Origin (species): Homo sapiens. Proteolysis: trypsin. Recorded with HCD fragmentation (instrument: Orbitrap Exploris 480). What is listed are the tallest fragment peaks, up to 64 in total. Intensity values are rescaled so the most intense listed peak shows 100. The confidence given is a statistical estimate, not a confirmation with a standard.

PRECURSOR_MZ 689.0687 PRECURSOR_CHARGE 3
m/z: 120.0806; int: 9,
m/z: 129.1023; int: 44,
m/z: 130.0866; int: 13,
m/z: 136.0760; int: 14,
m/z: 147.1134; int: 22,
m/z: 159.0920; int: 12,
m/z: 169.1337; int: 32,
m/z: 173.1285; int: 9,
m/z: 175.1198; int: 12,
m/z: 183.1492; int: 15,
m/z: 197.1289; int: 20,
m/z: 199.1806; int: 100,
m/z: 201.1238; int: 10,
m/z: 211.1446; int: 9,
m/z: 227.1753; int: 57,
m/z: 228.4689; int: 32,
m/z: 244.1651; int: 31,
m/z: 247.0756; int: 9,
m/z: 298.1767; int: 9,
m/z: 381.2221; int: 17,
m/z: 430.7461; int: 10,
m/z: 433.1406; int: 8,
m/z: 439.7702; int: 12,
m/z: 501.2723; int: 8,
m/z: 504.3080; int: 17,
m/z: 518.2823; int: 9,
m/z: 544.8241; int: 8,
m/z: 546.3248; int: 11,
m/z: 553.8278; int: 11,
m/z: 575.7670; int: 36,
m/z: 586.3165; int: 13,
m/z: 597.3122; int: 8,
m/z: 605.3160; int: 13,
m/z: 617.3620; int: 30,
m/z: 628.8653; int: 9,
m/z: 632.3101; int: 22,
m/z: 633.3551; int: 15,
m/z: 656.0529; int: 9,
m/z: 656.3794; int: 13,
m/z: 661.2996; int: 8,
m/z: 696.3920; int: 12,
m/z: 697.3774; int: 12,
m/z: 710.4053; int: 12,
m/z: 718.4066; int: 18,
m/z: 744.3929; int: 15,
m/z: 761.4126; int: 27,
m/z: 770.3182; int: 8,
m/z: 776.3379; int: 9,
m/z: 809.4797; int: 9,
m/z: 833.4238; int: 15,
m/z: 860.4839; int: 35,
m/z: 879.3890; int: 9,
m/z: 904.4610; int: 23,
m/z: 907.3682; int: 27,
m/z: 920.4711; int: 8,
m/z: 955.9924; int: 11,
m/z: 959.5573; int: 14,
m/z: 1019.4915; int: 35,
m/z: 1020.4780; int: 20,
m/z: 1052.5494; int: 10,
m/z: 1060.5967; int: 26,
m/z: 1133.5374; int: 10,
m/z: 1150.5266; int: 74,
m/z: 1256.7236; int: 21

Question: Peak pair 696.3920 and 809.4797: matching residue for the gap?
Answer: A difference of 113.0877 is observed; it matches leucine or isoleucine (L/I), residue mass 113.0841.

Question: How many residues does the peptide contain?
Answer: 18 residues in total.

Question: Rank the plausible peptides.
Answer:
1. VPLEKEIPVTVVQETQKK	0.99

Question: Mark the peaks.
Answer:
| m/z | ion |
|---|---|
| 147.1134 | y1 |
| 504.3080 | y4 |
| 633.3551 | y5 |
| 761.4126 | y6 |
| 860.4839 | y7 |
| 430.7461 | y7(2+) |
| 959.5573 | y8 |
| 1060.5967 | y9 |
| 1256.7236 | y11 |
| 628.8653 | y11(2+) |
| 197.1289 | b2 |
| 696.3920 | b6 |
| 809.4797 | b7 |
| 553.8278 | b10(2+) |
| 129.1023 | y1-H2O |
| 130.0866 | y1-NH3 |
| 744.3929 | y6-NH3 |
| 544.8241 | b10-H2O(2+) |
| 169.1337 | a2 |
| 298.1767 | int(PVT) |
| 710.4053 | int(PLEKEI) |

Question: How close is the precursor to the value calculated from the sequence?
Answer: Taking 689.0683 as the calculated m/z, the error equals +0.6 ppm.

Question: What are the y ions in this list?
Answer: y1, y4, y5, y6, y7, y8, y9 and y11.

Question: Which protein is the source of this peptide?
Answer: Sentrin-specific protease 1 (SENP1, Q9P0U3), residues 392 to 409.